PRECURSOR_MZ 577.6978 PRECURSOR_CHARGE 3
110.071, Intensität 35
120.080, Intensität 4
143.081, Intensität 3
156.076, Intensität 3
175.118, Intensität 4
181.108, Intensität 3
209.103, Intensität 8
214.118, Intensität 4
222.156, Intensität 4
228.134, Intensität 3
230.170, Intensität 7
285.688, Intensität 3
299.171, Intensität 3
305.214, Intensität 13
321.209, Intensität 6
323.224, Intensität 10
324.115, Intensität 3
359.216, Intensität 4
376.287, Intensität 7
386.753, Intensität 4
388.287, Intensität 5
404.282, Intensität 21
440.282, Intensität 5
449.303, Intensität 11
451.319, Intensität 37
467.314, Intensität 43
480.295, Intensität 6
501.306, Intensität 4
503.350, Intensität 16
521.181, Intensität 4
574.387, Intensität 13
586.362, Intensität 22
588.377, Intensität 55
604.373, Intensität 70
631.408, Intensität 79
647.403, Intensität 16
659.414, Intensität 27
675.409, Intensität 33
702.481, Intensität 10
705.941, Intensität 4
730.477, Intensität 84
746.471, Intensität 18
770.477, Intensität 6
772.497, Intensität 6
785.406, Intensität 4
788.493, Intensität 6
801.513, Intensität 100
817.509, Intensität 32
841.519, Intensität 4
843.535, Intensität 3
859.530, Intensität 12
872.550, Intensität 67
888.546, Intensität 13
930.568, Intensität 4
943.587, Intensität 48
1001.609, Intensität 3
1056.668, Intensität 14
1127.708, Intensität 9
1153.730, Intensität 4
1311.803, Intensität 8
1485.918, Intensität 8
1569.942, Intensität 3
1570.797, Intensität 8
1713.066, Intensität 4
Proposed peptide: [+304.2071]-VVAGVAATLGHK[+304.2071]
Reliability: 65%
Alternative assignments: [+304.2071]-VVAGVATALGHK[+304.2071] (10%)
The order of two neighbouring residues is in doubt.
Neutral mass: 1730.072 Da
Peak annotations, assuming the first: 110.071 Imm-H; 143.081 internal-AA; 228.134 internal-VAG; 299.171 internal-AGVA; 305.214 intact tag; 376.287 a1; 404.282 b1; 451.319 y1; 501.306 y7++; 503.350 b2; 574.387 b3; 588.377 y2; 631.408 b4; 702.481 a5; 730.477 b5; 801.513 b6; 841.519 y5-H2O; 859.530 y5; 872.550 b7; 930.568 y6; 1001.609 y7

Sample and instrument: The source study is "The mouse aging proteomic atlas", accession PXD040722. Sample organism: Mus musculus. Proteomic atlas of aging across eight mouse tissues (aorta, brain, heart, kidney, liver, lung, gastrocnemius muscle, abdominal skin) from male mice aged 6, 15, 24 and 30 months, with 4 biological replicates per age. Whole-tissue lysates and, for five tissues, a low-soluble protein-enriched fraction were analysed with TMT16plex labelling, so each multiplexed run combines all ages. Conditions of this sample: strain: C57BL/6J; genotype: wild type; mixed in run: ages 6, 15, 24 and 30 months. Proteolysis: trypsin. Instrument used: Orbitrap Fusion Lumos.